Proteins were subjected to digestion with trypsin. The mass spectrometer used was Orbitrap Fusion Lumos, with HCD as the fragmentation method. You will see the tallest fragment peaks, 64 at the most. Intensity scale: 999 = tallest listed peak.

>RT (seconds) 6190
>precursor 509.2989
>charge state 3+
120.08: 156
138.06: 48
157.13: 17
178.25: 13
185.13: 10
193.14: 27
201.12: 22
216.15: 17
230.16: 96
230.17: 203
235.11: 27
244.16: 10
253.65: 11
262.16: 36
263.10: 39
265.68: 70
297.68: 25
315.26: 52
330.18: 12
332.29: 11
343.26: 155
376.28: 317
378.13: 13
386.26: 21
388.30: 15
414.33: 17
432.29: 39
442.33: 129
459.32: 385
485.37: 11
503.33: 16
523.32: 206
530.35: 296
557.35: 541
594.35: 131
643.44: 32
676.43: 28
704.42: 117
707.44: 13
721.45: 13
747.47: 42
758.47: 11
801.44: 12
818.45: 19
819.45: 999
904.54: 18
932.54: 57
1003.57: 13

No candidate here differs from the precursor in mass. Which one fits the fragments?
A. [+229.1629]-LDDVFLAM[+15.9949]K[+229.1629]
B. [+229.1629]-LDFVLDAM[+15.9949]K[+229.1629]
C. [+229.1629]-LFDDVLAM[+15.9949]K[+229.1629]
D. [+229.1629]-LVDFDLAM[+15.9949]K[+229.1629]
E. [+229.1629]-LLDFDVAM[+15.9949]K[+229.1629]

[+229.1629]-LVDFDLAM[+15.9949]K[+229.1629], listed as D. The matched b and y ions number 10 for A, 9 for B, 10 for C, 13 for D and 8 for E.

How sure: 0.99
Interpreted peaks: 120.08 [immonium F], 157.13 [int. LA-CO], 185.13 [int. LA], 230.16 [y2-CH4SO++], 230.17 [cleaved tag], 235.11 [int. DF-CO], 253.65 [y2-NH3++], 262.16 [y2++], 263.10 [int. DF], 265.68 [y3-CH4SO++], 297.68 [y3++], 315.26 [a1], 343.26 [b1], 376.28 [y1], 378.13 [int. DFD], 414.33 [a2], 442.33 [b2], 459.32 [y2-CH4SO], 523.32 [y2], 530.35 [y3-CH4SO], 557.35 [b3], 594.35 [y3], 643.44 [y4-CH4SO], 676.43 [a4], 704.42 [b4], 707.44 [y4], 758.47 [y5-CH4SO], 801.44 [b5-H2O], 819.45 [b5], 904.54 [a6], 932.54 [b6], 1003.57 [b7]